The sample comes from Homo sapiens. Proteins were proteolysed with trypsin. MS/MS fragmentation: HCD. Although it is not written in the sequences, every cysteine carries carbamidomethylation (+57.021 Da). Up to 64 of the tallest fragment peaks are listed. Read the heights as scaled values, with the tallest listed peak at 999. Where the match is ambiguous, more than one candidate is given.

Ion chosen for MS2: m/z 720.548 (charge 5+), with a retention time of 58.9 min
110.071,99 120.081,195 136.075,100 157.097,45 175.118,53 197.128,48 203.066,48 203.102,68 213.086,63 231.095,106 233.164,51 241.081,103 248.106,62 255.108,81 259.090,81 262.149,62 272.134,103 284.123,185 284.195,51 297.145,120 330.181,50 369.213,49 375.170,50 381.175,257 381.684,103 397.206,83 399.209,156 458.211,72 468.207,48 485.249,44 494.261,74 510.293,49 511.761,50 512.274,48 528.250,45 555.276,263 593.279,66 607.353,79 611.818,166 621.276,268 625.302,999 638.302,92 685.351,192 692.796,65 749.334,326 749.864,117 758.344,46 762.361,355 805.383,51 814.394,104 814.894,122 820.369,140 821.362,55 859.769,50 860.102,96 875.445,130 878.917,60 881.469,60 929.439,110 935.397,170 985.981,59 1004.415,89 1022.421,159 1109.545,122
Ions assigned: 625.302 [y5], 762.361 [y6], 749.334 [b5], 621.276 [b4], 555.276 [y9^2+], 381.175 [int PPAD], 120.081 [F immonium], 685.351 [y11^2+], 284.123 [int PAD], 935.397 [b7], 611.818 [y10^2+], 1022.421 [b8], 399.209 [y3], 820.369 [b6], 875.445 [y7], 1109.545 [y9], 814.894 [b14^2+], 929.439 [y15^2+], 231.095 [int TE], 814.394 [y13^2+], 381.684 [y6^2+], 241.081 [int EE-18], 272.134 [b2], 136.075 [Y immonium], 110.071 [H immonium], 860.102 [y22^3+ M+1], 1004.415 [b8-18], 397.206 [int PADL], 255.108 [b2-17], 259.090 [int EE], 494.261 [int PPADL], 458.211 [b3], 203.102 [int TE-28], 593.279 [a4], 692.796 [b12-18^2+], 213.086 [int TE-18], 262.149 [y2], 878.917 [y14^2+], 985.981 [y16^2+], 175.118 [y1], 805.383 [y13-18^2+], 375.170 [b5^2+], 511.761 [y8^2+], 859.769 [y22^3+], 510.293 [int PADLL], 203.066 [int DS], 468.207 [b7^2+], 758.344 [b13^2+], 528.250 [y4], 485.249 [int SFLH]
Best hit: DRWYQADSPPADLLLTEEEFLSFLHPEHSR
Estimated confidence: 99%
Also possible: none found
Molecular formula: C163H236N42O51
Calculated mass: 3597.7165 Da
Protein match: 45 kDa calcium-binding protein (SDF4, Q9BRK5)
Position in protein: 202-231
Measured neutral mass: 3597.704 Da
Residues the ladder does not order: D1-R2, P9-L13